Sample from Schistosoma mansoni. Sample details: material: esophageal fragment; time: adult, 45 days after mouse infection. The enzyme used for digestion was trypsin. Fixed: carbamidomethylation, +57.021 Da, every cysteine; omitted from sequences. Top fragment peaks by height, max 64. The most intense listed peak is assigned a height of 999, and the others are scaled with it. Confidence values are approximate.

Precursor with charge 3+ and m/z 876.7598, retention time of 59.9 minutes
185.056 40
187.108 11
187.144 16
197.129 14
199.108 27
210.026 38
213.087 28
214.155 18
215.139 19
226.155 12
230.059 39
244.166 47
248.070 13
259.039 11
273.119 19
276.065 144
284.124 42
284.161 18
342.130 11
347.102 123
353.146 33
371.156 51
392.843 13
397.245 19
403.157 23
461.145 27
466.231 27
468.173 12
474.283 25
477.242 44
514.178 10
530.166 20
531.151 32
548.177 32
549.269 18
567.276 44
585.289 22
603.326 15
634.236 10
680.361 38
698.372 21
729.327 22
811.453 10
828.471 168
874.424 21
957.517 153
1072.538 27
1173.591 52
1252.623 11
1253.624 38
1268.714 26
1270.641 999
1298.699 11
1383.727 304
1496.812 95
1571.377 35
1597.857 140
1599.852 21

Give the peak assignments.
1270.641 → y10
1383.727 → y11
828.471 → y6
957.517 → y7
276.065 → b2
1597.857 → y13
347.102 → b3
1496.812 → y12
1173.591 → y9
371.156 → internal-SPDA
284.124 → internal-PDA
1253.624 → y10-NH3
531.151 → b5-NH3
548.177 → b5
213.087 → internal-PD
199.108 → internal-PT
461.145 → b4
1072.538 → y8
474.283 → y3
585.289 → internal-PDASIT
530.166 → b5-H2O
273.119 → internal-ANS
215.139 → internal-IT
187.144 → internal-IT-CO
603.326 → y4
197.129 → internal-IT-H2O
248.070 → a2
226.155 → internal-PK
342.130 → internal-DEP
1252.623 → y10-H2O
811.453 → y6-NH3

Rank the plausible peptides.
CDANSPDASITILPTDEPKEWIR
Estimated probability: 99%

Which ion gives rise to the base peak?
You are looking at y10 at m/z 1270.641, which corresponds to the last 10 residues (PTDEPKEWIR), charge 1+.